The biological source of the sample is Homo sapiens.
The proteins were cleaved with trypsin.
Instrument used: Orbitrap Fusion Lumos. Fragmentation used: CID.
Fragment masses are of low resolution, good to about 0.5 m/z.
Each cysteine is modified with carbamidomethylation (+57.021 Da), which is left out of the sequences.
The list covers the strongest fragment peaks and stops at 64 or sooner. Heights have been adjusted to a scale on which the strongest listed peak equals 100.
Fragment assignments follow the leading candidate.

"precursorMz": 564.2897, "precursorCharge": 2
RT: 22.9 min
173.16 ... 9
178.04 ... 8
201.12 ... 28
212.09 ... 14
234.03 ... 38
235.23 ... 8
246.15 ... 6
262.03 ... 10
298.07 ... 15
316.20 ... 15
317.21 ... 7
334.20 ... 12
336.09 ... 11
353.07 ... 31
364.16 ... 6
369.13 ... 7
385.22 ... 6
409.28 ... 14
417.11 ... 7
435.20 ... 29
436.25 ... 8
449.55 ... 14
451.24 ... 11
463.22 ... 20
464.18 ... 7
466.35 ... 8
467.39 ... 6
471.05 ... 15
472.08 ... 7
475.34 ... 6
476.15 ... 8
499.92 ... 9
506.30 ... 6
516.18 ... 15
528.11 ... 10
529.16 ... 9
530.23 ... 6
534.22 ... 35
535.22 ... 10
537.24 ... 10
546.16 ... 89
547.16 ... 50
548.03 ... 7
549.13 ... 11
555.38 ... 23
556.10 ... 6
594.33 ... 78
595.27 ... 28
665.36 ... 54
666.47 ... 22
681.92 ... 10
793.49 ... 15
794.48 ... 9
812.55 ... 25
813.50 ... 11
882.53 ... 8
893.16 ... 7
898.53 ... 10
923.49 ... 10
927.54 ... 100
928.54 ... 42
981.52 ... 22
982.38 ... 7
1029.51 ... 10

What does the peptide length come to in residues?
10 residues.

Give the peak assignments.
  246.15 y2 +VK
  409.28 y3 +Y
  537.24 y4 +Q
  594.33 y5 +G
  665.36 y6 +A
  812.55 y7 +F
  927.54 y8 +D
  201.12 b2 +VT
  316.20 b3 +D
  463.22 b4 +F
  534.22 b5 +A
  882.53 b8 +GQY
  981.52 b9 +V
  298.07 b3-H2O
  516.18 b5-H2O
  173.16 a2
  435.20 a4
  555.38 p-H2O++
  464.18 b4 isotope
  535.22 b5 isotope
  595.27 y5 isotope
  666.47 y6 isotope
  813.50 y7 isotope
  928.54 y8 isotope
  982.38 b9 isotope

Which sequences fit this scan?
- VTDFAGQYVK: 99%

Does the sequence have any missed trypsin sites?
Zero.

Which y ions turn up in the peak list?
y2, y3, y4, y5, y6, y7 and y8.

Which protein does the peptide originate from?
Isoleucine--tRNA ligase, cytoplasmic (IARS1, P41252), residues 362 to 371.

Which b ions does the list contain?
b2, b3, b4, b5, b8 and b9.